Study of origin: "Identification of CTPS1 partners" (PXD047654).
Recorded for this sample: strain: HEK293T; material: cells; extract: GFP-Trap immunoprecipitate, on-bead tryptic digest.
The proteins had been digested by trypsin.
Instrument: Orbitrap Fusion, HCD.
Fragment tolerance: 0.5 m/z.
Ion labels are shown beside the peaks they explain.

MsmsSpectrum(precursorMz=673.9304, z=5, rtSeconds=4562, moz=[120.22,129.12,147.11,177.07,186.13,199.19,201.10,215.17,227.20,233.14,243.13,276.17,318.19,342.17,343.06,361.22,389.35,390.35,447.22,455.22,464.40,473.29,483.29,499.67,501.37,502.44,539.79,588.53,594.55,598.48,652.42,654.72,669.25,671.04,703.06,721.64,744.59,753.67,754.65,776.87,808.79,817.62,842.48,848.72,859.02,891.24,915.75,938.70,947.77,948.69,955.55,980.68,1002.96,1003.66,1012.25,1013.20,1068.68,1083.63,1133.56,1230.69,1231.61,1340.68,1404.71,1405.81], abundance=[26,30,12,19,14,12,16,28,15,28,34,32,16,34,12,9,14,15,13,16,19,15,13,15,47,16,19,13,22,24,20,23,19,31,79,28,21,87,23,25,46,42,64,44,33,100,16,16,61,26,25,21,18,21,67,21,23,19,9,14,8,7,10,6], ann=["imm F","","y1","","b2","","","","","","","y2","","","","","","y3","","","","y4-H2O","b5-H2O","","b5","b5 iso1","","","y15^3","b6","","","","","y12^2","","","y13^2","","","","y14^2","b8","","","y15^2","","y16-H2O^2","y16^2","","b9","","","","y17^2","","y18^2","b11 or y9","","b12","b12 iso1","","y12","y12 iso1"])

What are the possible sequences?
GKSEVPEDLAGFIELFQTPSHTKESM[Oxidation]TNEK
Confidence: 99%
Lower-ranked matches: none in contention

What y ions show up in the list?
y1, y2, y3, y12, y13, y14, y15, y16, y17 and y18.

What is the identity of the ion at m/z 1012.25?
For m/z 1012.25, the assignment is y17^2: the last 17 residues (ELFQTPSHTKESMTNEK), charge 2+.